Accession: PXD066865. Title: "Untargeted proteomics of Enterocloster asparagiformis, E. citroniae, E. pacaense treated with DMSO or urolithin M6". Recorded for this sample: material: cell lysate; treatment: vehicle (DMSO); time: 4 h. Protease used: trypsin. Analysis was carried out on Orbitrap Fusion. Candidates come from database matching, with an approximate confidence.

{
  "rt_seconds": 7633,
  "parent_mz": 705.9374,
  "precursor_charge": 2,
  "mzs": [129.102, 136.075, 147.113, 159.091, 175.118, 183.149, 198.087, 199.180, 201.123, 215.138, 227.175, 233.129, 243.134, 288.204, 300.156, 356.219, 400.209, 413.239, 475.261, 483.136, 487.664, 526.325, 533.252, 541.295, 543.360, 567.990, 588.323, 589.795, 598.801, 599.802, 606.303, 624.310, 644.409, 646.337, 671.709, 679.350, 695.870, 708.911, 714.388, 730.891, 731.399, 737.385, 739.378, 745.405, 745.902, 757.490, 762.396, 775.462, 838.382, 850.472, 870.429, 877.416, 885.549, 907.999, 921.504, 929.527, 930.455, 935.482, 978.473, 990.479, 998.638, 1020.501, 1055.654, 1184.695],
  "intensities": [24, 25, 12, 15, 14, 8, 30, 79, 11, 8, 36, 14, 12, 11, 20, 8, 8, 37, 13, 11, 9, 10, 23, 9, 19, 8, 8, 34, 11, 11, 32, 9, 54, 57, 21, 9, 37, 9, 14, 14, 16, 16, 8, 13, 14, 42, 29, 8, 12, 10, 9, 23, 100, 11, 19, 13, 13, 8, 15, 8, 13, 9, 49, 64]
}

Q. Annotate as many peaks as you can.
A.
175.12,y1 +R
288.20,y2 +L
543.36,y5 +AAI
644.41,y6 +T
757.49,y7 +L
885.55,y8 +Q
998.64,y9 +I
1055.65,y10 +G
1184.70,y11 +E
227.18,b2 +II
356.22,b3 +E
413.24,b4 +G
526.33,b5 +I
199.18,a2
215.14,int LT
243.13,int IE
300.16,int IEG

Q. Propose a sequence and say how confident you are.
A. IIEGIQLTAAILR
P(correct): 99%

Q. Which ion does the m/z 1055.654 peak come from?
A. The annotation at m/z 1055.654 is y10, which stands for the last 10 residues (GIQLTAAILR), charge 1+.